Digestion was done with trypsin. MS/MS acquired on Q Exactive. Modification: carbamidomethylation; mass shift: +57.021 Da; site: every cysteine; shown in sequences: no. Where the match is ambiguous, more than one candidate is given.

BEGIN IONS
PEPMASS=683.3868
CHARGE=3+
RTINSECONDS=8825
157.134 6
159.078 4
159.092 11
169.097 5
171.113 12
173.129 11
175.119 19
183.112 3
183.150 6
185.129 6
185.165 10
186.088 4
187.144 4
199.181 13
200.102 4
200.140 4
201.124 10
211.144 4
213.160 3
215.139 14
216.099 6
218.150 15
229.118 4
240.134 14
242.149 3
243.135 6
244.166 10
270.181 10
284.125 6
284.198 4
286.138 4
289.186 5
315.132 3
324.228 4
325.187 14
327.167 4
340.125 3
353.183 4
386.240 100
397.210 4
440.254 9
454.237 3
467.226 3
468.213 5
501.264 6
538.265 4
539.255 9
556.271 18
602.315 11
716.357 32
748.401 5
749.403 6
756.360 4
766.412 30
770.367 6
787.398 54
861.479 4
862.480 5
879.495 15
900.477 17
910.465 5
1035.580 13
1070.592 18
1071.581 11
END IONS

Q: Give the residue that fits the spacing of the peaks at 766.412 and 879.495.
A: A residue mass of 113.084, that of leucine or isoleucine (L/I), matches the observed gap of 113.083.

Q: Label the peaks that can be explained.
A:
m/z 218.150: y2
m/z 289.186: y3
m/z 386.240: y4
m/z 501.264: y5
m/z 602.315: y6
m/z 716.357: y7
m/z 787.398: y8
m/z 900.477: y9
m/z 1070.592: y11
m/z 200.102: b2
m/z 556.271: b6
m/z 766.412: b8
m/z 879.495: b9
m/z 1035.580: b11
m/z 200.140: y2-H2O
m/z 201.124: y2-NH3
m/z 770.367: y8-NH3
m/z 353.183: b4-NH3
m/z 467.226: b5-H2O
m/z 468.213: b5-NH3
m/z 538.265: b6-H2O
m/z 539.255: b6-NH3
m/z 748.401: b8-H2O
m/z 861.479: b9-H2O
m/z 862.480: b9-NH3
m/z 157.134: int. LA-CO
m/z 169.097: int. AP
m/z 171.113: int. GI
m/z 183.150: int. PL-CO
m/z 185.129: int. LA
m/z 185.165: int. LV-CO
m/z 186.088: int. AN
m/z 211.144: int. PL
m/z 213.160: int. LV
m/z 216.099: int. NT
m/z 229.118: int. ID
m/z 240.134: int. PAA
m/z 242.149: int. AGI
m/z 270.181: int. LVG
m/z 284.125: int. DAP
m/z 284.198: int. GLL
m/z 286.138: int. GID
m/z 324.228: int. PLL
m/z 397.210: int. IDAP

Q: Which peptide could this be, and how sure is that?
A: QAGIDAPLLVGLLANTDPAAK
Confidence: 0.99

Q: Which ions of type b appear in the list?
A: b2, b6, b8, b9 and b11.

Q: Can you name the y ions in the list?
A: y2, y3, y4, y5, y6, y7, y8, y9 and y11.

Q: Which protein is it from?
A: Methylenetetrahydrofolate dehydrogenase (THAPSDRAFT_27550, B8BYF8, Thalassiosira pseudonana), residues 40 to 60.

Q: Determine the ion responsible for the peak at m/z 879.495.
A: Ion: b9. m/z: 879.495. Corresponds to the first 9 residues (QAGIDAPLL), charge 1+.